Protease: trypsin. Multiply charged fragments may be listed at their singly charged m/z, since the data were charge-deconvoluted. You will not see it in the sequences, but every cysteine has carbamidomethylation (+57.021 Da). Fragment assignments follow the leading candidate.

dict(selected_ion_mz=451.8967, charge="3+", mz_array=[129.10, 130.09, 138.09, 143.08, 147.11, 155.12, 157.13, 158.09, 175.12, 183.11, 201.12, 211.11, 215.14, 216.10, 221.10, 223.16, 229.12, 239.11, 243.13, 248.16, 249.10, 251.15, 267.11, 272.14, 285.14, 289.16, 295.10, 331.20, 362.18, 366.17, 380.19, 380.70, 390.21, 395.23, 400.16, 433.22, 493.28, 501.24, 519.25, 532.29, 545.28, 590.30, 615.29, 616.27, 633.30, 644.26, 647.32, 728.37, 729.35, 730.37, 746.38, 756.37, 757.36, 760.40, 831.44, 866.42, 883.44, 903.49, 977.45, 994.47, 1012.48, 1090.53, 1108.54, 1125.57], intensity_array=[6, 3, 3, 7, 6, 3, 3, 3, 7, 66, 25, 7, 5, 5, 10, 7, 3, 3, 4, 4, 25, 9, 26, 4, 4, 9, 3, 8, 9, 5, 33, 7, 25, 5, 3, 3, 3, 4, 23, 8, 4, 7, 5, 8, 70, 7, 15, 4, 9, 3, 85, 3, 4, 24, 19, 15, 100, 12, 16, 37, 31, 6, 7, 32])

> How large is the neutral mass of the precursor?
In daltons, 1352.668, from (m/z − 1.00728) × 3.

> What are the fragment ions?
158.09 = y1-NH3 | 175.12 = y1 | 201.12 = a2 | 211.11 = b2-H2O | 215.14 = int IE-CO | 216.10 = int TN | 223.16 = int HL-CO | 229.12 = b2 | 239.11 = int EH-CO | 243.13 = int IE | 249.10 = int EH-H2O | 251.15 = int HL | 267.11 = int EH | 272.14 = y2-NH3 | 289.16 = y2 | 362.18 = int IEH-H2O | 380.19 = int IEH | 390.21 = y3 | 433.22 = y7-H2O^2 | 493.28 = int IEHL | 501.24 = y4-H2O | 519.25 = y4 | 615.29 = y5-H2O | 616.27 = y5-NH3 | 633.30 = y5 | 728.37 = y6-H2O | 746.38 = y6 | 866.42 = y7-NH3 | 883.44 = y7 | 994.47 = y8-H2O | 1012.48 = y8 | 1108.54 = y9-NH3 | 1125.57 = y9

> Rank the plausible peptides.
EVIEHLNETNR, firm, 99%

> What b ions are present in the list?
b2.

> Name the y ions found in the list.
y1, y2, y3, y4, y5, y6, y7, y8 and y9.

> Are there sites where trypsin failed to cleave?
Zero.

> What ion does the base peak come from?
The signal at m/z 883.44 is annotated y7: the last 7 residues (HLNETNR), charge 1+.